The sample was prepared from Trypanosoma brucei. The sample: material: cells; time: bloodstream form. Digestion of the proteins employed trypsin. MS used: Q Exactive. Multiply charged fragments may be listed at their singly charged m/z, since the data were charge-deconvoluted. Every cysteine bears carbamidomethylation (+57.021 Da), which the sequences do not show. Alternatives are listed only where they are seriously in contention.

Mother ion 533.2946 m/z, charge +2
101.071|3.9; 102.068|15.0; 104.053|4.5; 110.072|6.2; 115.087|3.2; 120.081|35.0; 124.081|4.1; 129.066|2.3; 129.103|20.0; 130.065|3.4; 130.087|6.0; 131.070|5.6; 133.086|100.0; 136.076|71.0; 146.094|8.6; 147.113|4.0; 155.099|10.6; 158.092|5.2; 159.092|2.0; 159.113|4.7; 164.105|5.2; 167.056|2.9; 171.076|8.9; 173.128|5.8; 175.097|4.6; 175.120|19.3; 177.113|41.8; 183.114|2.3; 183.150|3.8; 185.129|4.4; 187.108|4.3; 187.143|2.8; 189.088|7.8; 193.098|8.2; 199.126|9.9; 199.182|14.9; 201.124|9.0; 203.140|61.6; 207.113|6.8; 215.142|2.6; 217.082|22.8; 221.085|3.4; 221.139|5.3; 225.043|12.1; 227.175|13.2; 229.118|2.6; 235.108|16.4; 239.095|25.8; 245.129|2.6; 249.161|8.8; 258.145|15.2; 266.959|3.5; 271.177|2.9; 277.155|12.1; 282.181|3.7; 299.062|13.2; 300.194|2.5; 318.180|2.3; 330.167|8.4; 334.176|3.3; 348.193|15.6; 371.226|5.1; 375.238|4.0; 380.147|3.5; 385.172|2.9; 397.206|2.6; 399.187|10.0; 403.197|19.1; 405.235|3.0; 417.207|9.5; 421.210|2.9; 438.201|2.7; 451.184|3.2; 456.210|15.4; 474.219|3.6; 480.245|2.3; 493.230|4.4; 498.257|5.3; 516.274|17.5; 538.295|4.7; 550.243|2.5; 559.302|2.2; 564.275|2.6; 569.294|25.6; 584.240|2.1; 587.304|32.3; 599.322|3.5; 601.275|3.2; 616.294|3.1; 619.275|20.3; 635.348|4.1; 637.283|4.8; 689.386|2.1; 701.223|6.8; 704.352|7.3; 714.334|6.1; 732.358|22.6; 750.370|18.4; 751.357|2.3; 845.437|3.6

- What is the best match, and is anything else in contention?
  TDISVAYLLA (99%)

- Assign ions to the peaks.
  136.08 is immonium Y, 185.13 is y2-H2O, 189.09 is a2, 203.14 is y2, 217.08 is b2, 258.15 is SVA internal, 282.18 is ISV-H2O internal, 300.19 is ISV internal, 330.17 is b3, 334.18 is VAY internal, 348.19 is AYL internal, 399.19 is b4-H2O, 421.21 is SVAY internal, 498.26 is b5-H2O, 569.29 is b6-H2O, 587.30 is b6, 732.36 is b7-H2O, 750.37 is b7, 845.44 is b8-H2O